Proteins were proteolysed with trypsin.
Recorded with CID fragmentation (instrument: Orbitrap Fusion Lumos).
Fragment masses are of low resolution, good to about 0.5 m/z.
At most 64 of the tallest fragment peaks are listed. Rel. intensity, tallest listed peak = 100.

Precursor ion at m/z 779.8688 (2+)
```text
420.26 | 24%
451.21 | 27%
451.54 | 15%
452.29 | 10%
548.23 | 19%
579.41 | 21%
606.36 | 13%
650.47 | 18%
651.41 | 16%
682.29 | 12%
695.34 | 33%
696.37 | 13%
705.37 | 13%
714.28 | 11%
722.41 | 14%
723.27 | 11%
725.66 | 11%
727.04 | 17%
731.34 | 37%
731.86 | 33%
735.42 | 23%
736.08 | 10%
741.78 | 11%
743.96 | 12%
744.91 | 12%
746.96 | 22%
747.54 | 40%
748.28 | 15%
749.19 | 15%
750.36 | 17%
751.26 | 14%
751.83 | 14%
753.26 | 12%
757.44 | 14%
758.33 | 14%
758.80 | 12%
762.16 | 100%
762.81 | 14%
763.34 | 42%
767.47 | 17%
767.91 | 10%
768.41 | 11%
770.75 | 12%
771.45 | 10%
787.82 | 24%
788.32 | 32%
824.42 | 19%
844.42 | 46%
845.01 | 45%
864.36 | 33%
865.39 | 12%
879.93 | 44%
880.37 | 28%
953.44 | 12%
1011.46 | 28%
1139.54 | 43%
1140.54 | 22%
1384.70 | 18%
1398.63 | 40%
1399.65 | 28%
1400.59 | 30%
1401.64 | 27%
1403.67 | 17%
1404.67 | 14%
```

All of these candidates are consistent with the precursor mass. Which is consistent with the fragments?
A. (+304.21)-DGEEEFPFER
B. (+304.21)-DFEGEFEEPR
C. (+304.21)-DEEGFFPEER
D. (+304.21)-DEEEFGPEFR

Select A ((+304.21)-DGEEEFPFER).

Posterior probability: 99%
Assigned peaks: 1139.54 y9 | 864.36 b5 | 695.34 y5 | 1011.46 b6 | 451.21 y3 | 420.26 b1 | 735.42 b4 | 1140.54 y9 isotope | 824.42 y6 | 548.23 y4 | 1384.70 b9 | 696.37 y5 isotope | 606.36 b3 | 865.39 b5 isotope | 770.75 parent-H2O++ | 953.44 y7